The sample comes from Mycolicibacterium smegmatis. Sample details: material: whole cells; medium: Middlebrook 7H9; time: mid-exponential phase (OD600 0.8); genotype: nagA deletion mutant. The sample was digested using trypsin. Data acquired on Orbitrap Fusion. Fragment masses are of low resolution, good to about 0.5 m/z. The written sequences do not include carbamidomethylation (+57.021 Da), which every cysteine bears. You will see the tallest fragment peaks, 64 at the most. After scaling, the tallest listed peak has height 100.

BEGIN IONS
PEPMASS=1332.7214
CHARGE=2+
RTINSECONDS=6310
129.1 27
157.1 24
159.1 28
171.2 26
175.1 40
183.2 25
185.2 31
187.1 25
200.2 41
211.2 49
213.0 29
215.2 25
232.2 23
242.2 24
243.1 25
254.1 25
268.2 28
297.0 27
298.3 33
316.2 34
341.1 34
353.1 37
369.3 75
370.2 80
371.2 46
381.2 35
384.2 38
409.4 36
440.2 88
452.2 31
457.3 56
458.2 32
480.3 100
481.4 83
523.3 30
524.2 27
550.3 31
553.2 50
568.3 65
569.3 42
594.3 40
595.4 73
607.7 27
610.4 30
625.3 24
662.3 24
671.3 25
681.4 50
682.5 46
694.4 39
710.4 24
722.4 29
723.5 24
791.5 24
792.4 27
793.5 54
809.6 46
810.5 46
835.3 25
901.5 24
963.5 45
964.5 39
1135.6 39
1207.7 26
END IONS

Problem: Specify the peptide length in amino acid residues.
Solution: 28 amino acid residues.

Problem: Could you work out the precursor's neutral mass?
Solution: A neutral mass of 2663.428 Da follows from (m/z − 1.00728) × 2.

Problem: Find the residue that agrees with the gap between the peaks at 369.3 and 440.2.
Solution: The residue matching the gap of 70.9 is alanine (A), residue mass 71.0.

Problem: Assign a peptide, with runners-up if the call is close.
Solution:
1. SPLAAQLGAIGAPTPLAGDAVVVDTFGR, probability 99%

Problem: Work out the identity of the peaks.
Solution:
175.1: y(1)
232.2: y(2)
480.3: y(4)
595.4: y(5)
694.4: y(6)
793.5: y(7)
963.5: y(9)
1135.6: y(11)
185.2: b(2)
298.3: b(3)
369.3: b(4)
440.2: b(5)
568.3: b(6)
681.4: b(7)
809.6: b(9)
215.2: y(2)-NH3
550.3: b(6)-H2O
791.5: b(9)-H2O
792.4: b(9)-NH3
710.4: a(8)
157.1: a(2) or y(1)-H2O

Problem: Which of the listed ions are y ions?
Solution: y1, y2, y4, y5, y6, y7, y9 and y11.

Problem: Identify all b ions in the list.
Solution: b2, b3, b4, b5, b6, b7 and b9.